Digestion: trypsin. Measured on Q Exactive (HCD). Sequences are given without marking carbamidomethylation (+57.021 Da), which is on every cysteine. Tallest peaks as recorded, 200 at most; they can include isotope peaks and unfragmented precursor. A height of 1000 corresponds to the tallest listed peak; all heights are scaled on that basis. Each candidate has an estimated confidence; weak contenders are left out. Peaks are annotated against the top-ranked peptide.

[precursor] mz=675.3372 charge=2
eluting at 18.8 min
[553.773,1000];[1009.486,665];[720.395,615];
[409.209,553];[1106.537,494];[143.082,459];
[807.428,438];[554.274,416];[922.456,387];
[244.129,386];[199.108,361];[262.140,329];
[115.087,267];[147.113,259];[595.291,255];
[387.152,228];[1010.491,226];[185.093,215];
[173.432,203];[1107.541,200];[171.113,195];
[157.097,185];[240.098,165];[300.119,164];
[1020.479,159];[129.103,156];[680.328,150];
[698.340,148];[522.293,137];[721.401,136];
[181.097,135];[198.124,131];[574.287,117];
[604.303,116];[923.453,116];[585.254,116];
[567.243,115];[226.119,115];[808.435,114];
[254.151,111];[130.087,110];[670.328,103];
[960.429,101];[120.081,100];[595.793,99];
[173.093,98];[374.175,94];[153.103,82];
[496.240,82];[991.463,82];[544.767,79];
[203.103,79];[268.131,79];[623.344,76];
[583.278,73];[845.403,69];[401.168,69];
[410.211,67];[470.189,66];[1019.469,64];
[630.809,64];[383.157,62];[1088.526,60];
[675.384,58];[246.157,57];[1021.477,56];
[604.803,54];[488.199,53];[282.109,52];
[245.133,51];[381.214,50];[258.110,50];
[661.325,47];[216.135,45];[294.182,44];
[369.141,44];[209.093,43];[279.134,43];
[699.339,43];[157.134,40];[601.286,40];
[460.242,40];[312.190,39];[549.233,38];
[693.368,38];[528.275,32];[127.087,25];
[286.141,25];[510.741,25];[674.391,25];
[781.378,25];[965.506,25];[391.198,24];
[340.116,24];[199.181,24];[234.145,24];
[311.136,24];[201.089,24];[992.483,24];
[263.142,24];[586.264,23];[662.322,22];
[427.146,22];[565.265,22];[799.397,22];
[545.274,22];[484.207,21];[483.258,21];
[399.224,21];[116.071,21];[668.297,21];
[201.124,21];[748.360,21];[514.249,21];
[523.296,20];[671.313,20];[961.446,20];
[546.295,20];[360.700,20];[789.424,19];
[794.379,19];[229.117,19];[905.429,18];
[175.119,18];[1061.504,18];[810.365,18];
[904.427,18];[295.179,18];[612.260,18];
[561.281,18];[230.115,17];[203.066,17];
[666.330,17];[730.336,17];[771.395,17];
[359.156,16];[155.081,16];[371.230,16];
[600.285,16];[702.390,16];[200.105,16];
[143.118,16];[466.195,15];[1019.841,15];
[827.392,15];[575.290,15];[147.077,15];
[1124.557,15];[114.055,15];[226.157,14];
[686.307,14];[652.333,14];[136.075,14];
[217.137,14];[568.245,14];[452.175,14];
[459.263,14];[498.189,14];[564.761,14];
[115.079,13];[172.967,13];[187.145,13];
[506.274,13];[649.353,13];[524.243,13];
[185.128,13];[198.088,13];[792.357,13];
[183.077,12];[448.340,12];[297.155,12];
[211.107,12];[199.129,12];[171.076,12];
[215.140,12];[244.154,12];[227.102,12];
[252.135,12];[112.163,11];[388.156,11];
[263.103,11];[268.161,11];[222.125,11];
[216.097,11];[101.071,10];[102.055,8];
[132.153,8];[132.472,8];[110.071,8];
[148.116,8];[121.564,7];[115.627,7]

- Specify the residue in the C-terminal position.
  Lysine [K].

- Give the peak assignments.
  115.09 = a2, 120.08 = immonium F, 129.10 = y1-H2O, 130.09 = y1-NH3, 143.08 = b2, 147.11 = y1, 148.12 = y1 M+1, 155.08 = int(AT-H2O), 157.10 = int(PS-CO), 171.11 = int(TP-CO), 173.09 = int(AT), 181.10 = int(TP-H2O), 185.09 = int(PS), 187.15 = int(TI-CO), 199.11 = int(TP), 203.07 = int(SD), 215.14 = int(TI), 216.14 = a3, 217.14 = a3 M+1, 226.12 = b3-H2O, 244.13 = b3, 245.13 = b3 M+1, 262.14 = y2, 263.10 = int(FD), 263.14 = y2 M+1, 268.13 = int(TPS-H2O), 282.11 = int(PSD-H2O), 286.14 = int(TPS), 300.12 = int(PSD), 360.70 = y6 2+, 387.15 = int(PSDS), 388.16 = int(PSDS) M+1, 391.20 = y3-H2O, 399.22 = int(SPTI), 401.17 = int(TPSD), 409.21 = y3, 410.21 = y3 M+1, 459.26 = int(PTIF), 484.21 = int(PSDSP), 496.24 = y9-H2O 2+, 522.29 = y4, 523.30 = y4 M+1, 544.77 = y10-H2O 2+, 545.27 = y10-H2O 2+ M+1, 553.77 = y10 2+, 554.27 = y10 2+ M+1, 574.29 = int(PTIFD), 575.29 = int(PTIFD) M+1, 585.25 = int(PSDSPT), 595.29 = y11-H2O 2+, 595.79 = y11-H2O 2+ M+1, 604.30 = y11 2+, 604.80 = y11 2+ M+1, 612.26 = b7-H2O, 623.34 = y5, 630.81 = y12-H2O 2+, 666.33 = precursor-H2O 2+, 702.39 = y6-H2O, 720.40 = y6, 721.40 = y6 M+1, 807.43 = y7, 808.44 = y7 M+1, 810.37 = b9-H2O, 905.43 = y8-NH3, 922.46 = y8, 923.45 = y8 M+1, 1009.49 = y9, 1010.49 = y9 M+1, 1088.53 = b11, 1106.54 = y10, 1107.54 = y10 M+1

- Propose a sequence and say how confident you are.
  AATPSDSPTIFDK 99%

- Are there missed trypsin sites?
  None present.

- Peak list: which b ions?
  b2, b3 and b11.

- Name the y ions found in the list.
  y1, y2, y3, y4, y5, y6, y7, y8, y9, y10 and y11.